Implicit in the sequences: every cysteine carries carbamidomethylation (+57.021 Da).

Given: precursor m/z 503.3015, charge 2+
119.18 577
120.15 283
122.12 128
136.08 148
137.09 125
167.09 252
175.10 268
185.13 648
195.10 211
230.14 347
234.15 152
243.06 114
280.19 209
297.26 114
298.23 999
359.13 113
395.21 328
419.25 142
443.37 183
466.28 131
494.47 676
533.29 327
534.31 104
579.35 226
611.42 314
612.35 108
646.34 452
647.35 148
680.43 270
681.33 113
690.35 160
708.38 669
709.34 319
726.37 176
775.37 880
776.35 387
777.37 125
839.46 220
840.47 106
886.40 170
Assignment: R[+10.0083]LDALELR[+10.0083] (99%)
PTMs: a heavy SILAC label on R1 and a heavy SILAC label on R8 | Chemical formula: C30[13C]12H76N6[15N]8O13 | Calculated monoisotopic mass: 1004.5882 Da | Protein: MICAL-like protein 2 (MICALL2, Q8IY33) | Residues: 750-757 | Precursor neutral mass: 1004.588 Da | Order not shown by the fragments: none
Interpreted peaks:
| m/z | ion |
|---|---|
| 185.13 | y1 |
| 298.23 | y2 |
| 611.42 | y5 |
| 726.37 | y6 |
| 839.46 | y7 |
| 280.19 | b2 |
| 395.21 | b3 |
| 466.28 | b4 |
| 579.35 | b5 |
| 708.38 | b6 |
| 167.09 | y1-H2O |
| 690.35 | b6-H2O |
| 680.43 | a6 |
| 494.47 | parent-H2O++ |
| 612.35 | y5 isotope |
| 709.34 | b6 isotope |
| 840.47 | y7 isotope |

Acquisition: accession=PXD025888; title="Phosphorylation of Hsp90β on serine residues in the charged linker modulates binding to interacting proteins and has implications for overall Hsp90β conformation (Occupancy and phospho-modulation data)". Sample: Homo sapiens. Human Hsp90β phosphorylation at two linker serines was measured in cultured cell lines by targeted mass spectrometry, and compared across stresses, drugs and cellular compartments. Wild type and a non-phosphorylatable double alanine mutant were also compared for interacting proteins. Data were collected on Orbitrap Fusion. Fragment masses are of low resolution, good to about 0.5 m/z.